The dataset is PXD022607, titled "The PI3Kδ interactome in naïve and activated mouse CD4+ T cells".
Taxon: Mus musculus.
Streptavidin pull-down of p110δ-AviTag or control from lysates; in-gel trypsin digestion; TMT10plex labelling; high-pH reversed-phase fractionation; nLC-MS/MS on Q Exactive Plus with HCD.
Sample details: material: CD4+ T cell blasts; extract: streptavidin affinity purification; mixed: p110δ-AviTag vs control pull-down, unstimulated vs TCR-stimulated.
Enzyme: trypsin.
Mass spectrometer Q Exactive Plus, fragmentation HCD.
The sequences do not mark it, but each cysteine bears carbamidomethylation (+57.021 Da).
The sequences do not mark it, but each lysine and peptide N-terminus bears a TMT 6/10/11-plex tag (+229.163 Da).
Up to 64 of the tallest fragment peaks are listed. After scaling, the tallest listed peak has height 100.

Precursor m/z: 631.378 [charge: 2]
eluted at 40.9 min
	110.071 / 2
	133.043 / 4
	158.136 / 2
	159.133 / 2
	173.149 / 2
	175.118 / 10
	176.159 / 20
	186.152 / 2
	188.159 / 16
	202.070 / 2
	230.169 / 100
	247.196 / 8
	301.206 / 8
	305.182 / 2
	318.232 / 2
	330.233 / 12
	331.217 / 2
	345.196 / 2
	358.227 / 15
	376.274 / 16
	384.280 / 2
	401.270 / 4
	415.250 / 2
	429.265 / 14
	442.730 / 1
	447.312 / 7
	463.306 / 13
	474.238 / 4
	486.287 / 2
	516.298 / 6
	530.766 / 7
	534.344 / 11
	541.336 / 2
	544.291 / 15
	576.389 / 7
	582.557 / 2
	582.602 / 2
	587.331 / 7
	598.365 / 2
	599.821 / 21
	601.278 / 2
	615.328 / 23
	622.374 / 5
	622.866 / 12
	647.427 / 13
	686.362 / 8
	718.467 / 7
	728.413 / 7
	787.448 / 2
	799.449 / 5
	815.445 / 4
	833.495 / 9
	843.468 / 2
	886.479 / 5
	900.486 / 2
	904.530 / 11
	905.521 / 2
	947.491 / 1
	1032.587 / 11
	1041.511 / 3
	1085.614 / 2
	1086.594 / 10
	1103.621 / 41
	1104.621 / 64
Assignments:
230.17  intact tag
615.33  b(3)+
376.27  y(1)+
358.23  b(1)+
647.43  y(4)+
463.31  y(2)+
330.23  a(1)+
622.87  parent-NH3++
904.53  y(6)+
686.36  b(4)+
576.39  y(3)+
587.33  a(3)+
799.45  b(5)+
886.48  b(6)+
622.37  parent-H2O++
486.29  b(2)+
Interpretation: QQEALSK [99%]
Mods: only the fixed ones
Molecular formula: C49[13C]8H98N12[15N]2O17
Calculated monoisotopic mass: 1260.7443 Da
Intensity explained: 42%
Cleavages seen: 6 of 6
Precursor neutral mass: 1260.741 Da
Residues the ladder does not order: none